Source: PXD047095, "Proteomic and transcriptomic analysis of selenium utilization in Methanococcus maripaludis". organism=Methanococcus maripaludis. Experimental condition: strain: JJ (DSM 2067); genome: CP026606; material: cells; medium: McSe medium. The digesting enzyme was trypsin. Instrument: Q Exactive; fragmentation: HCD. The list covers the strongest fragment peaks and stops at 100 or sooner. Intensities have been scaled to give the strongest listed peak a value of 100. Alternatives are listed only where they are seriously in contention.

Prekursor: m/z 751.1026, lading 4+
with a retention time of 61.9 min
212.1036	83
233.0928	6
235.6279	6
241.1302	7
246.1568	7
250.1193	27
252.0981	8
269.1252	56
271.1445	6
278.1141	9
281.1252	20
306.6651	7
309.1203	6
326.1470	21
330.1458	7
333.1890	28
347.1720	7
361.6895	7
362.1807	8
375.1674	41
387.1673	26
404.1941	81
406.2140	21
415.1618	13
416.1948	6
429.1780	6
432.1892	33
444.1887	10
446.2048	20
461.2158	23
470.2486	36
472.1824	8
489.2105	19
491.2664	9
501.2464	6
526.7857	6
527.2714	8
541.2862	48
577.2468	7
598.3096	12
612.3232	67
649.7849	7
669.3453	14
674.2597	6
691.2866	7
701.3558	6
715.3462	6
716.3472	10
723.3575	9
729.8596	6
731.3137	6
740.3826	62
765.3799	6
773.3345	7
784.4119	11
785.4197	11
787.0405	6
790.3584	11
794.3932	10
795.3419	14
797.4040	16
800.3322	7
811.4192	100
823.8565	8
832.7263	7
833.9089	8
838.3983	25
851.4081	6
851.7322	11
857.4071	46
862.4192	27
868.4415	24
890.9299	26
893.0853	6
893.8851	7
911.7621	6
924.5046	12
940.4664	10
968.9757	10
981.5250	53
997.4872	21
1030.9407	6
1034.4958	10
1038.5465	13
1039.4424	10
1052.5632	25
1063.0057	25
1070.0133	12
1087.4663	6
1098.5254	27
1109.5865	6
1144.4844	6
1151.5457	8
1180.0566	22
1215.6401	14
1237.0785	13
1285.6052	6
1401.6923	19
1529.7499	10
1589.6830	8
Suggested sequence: GPNYPNYAMNVGH(+57.02)QGEYAGIAQAAHSAR [moderate, 70%]
Fragment ions: internal-PN at 212.10, y4(2+) at 235.63, a3 at 241.13, y2 at 246.16, internal-NY-28 at 250.12, b3-17 at 252.10, b3 at 269.13, y5(2+) at 271.14, internal-NY at 278.11, y6(2+) at 306.67, y3 at 333.19, y7-18(2+) at 361.69, y7-17(2+) at 362.18, internal-PNY at 375.17, a4 at 404.19, y8(2+) at 406.21, b4-17 at 415.16, internal-AMNV at 416.19, b4 at 432.19, internal-PNYA at 446.20, y4 at 470.25, internal-NYPN at 489.21, y10(2+) at 491.27, y11(2+) at 526.79, y5 at 541.29, internal-PNYAM at 577.25, y6 at 612.32, internal-PNYAMN at 691.29, y14(2+) at 701.36, y7-17 at 723.36, y7 at 740.38, y15(2+) at 765.38, y22(3+) at 787.04, y8-17 at 794.39, y8 at 811.42, y24(3+) at 857.41, y16(2+) at 862.42, y17(2+) at 890.93, b16(2+) at 893.89, y25(3+) at 911.76, y9 at 924.50, y18(2+) at 940.47, y10 at 981.53, y19(2+) at 997.49, b19-17(2+) at 1030.94, b19(2+) at 1039.44, y11 at 1052.56, y20(2+) at 1063.01, y21(2+) at 1098.53, y22(2+) at 1180.06, y23(2+) at 1237.08, y24(2+) at 1285.61, y14 at 1401.69, y15 at 1529.75